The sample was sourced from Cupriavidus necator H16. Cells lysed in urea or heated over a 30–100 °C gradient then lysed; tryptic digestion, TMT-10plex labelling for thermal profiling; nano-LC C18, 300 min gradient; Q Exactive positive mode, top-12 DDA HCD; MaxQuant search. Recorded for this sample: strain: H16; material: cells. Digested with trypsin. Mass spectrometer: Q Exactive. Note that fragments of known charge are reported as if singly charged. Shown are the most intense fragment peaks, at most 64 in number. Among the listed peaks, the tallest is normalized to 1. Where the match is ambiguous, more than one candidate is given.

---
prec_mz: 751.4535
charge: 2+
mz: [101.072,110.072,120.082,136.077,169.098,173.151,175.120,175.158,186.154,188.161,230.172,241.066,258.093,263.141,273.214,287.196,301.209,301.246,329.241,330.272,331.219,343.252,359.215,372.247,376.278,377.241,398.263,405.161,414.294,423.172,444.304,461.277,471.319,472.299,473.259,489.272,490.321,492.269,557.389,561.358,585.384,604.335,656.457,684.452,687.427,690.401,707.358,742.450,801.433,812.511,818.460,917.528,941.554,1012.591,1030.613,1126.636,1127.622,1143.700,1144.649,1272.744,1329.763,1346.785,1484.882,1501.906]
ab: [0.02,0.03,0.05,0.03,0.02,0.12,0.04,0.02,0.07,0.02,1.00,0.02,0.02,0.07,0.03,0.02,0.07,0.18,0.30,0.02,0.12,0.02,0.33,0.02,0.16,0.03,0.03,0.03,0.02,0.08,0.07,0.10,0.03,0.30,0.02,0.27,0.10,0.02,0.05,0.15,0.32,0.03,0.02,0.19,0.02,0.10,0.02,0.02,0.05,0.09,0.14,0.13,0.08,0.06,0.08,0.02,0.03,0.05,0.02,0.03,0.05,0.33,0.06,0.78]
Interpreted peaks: 101.072 is immonium Q, 230.172 is tag ion, 331.219 is a1, 359.215 is b1, 376.278 is y1, 444.304 is a2, 472.299 is b2, 490.321 is y2, 557.389 is a3, 561.358 is y3, 585.384 is b3, 656.457 is a4, 684.452 is b4, 690.401 is y4, 742.450 is p-H2O(2+), 801.433 is y5-NH3, 812.511 is b5, 818.460 is y5, 917.528 is y6, 941.554 is b6, 1012.591 is b7, 1030.613 is y7, 1126.636 is b8, 1143.700 is y8, 1501.906 is p
Rank 1: (+229.16)-ELLVQEANK(+229.16) (99%)
Modified residues: a TMT 6/10/11-plex tag on the N-terminus and a TMT 6/10/11-plex tag on K9 | Molecular formula: C61[13C]8H118N14[15N]2O20 | Mass error: +0.5 ppm | Bond coverage: 8 of 8 | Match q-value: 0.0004 | Precursor neutral mass: 1500.892 Da | Order not fixed by the main ion series: none